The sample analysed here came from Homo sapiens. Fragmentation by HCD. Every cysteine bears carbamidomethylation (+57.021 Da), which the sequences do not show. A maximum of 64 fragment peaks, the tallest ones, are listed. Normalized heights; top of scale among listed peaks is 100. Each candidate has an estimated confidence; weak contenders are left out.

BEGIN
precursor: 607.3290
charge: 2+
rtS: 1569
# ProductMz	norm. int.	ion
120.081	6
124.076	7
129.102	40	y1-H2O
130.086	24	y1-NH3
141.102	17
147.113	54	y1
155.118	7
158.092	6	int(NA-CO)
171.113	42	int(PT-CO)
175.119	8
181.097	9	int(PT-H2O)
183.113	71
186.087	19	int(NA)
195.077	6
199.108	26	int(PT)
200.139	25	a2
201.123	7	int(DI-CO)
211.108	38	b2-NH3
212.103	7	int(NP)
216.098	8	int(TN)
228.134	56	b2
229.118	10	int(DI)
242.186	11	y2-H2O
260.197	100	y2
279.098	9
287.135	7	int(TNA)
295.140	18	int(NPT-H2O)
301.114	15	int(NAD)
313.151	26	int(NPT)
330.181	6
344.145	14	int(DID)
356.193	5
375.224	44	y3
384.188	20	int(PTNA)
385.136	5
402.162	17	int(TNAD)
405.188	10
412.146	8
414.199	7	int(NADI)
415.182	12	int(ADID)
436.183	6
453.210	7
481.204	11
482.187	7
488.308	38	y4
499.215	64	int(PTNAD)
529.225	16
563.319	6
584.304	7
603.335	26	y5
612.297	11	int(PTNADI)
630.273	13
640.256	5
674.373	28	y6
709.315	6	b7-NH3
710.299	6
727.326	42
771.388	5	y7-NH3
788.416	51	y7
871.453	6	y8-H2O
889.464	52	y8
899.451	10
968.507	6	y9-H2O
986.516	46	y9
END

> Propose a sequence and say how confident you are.
INPTNADIDLK, probability 0.99